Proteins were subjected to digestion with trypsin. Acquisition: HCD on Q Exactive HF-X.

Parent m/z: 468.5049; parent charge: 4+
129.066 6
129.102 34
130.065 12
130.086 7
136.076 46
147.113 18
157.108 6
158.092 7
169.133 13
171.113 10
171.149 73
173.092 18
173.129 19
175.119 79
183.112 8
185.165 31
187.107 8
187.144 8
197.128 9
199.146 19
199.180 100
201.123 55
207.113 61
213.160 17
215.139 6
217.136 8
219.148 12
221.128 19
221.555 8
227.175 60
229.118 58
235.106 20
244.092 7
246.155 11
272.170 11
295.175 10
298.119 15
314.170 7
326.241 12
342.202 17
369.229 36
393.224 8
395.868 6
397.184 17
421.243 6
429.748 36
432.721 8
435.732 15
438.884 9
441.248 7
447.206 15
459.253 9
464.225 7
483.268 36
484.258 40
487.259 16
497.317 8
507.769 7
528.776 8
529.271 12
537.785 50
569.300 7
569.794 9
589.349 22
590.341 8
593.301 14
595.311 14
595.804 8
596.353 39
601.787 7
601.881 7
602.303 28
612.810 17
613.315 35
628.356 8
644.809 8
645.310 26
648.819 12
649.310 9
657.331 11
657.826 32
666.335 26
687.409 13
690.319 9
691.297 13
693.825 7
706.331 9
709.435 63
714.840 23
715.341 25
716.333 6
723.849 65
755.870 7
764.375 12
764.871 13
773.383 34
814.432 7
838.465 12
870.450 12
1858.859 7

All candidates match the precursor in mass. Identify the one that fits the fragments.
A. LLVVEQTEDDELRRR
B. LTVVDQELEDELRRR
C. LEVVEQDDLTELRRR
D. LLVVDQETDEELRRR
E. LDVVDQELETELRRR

Option: D; peptide: LLVVDQETDEELRRR.

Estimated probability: 99%
Identified fragments:
mz,ion
199.180,a2
175.119,y1
723.849,y11++
227.175,b2
537.785,y8++
429.748,y6++
773.383,y12++
657.826,y10-NH3++
602.303,y9++
666.335,y10++
715.341,y11-NH3++
714.840,y11-H2O++
487.259,y7++
593.301,y9-H2O++
764.871,y12-NH3++
326.241,b3
529.271,y8-NH3++
764.375,y12-H2O++
870.450,y14-H2O++
657.331,y10-H2O++
528.776,y8-H2O++
314.170,int(VVD)
158.092,y1-NH3
157.108,y1-H2O
Probable second peptide in the scan: VEILNPPR [z=2] - b2 229.118, y2 272.170, b3 342.202, y4 483.268, y5 596.353, y6 709.435